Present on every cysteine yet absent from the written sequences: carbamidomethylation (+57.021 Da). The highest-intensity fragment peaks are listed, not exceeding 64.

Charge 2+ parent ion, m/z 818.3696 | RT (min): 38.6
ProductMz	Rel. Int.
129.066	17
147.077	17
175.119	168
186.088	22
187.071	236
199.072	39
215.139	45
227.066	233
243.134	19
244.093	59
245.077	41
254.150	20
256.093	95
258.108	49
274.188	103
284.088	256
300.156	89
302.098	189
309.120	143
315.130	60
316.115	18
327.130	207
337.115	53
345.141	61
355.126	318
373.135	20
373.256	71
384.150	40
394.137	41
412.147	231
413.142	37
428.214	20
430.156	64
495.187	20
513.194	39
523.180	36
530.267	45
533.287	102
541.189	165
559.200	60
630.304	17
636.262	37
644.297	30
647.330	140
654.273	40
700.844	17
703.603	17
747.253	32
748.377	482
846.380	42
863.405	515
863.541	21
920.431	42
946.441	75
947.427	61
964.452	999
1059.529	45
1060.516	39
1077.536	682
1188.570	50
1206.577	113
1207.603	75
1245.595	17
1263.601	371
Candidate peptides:
- EDGAGELTDTNCVVR (confident)
Modified residues: only the fixed ones
Mass error: +2.5 ppm
Explained intensity: 85%
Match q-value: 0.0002
Source protein: Putative trans-acting enoyl reductase Rv2449c (Rv2449c, O53176)
Location: 160-174
Species: Mycobacterium tuberculosis
Measured neutral mass: 1634.725 Da
Annotation:
* 175.119 = y1
* 274.188 = y2
* 373.256 = y3
* 533.287 = y4
* 647.330 = y5
* 748.377 = y6
* 863.405 = y7
* 964.452 = y8
* 1077.536 = y9
* 1206.577 = y10
* 1263.601 = y11
* 245.077 = b2
* 302.098 = b3
* 373.135 = b4
* 430.156 = b5
* 559.200 = b6
* 630.304 = y5-NH3
* 846.380 = y7-NH3
* 946.441 = y8-H2O
* 947.427 = y8-NH3
* 1059.529 = y9-H2O
* 1060.516 = y9-NH3
* 530.267 = y9-H2O 2+
* 1188.570 = y10-H2O
* 1245.595 = y11-H2O
* 227.066 = b2-H2O
* 284.088 = b3-H2O
* 355.126 = b4-H2O
* 412.147 = b5-H2O
* 541.189 = b6-H2O
* 654.273 = b7-H2O
* 345.141 = a4
* 129.066 = int. GA
* 186.088 = int. GAG
* 187.071 = int. GE
* 215.139 = int. LT
* 243.134 = int. EL
* 244.093 = int. DGA
* 258.108 = int. AGE
* 300.156 = int. GEL
* 315.130 = int. GAGE

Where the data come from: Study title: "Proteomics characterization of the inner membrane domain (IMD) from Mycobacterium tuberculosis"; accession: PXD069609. The biological source of the sample is Mycobacterium tuberculosis TBR27. The sample: material: inner membrane domain fraction; medium: Middlebrook 7H9 with OADC. Protease used: trypsin. Tandem mass spectra were obtained on Q Exactive.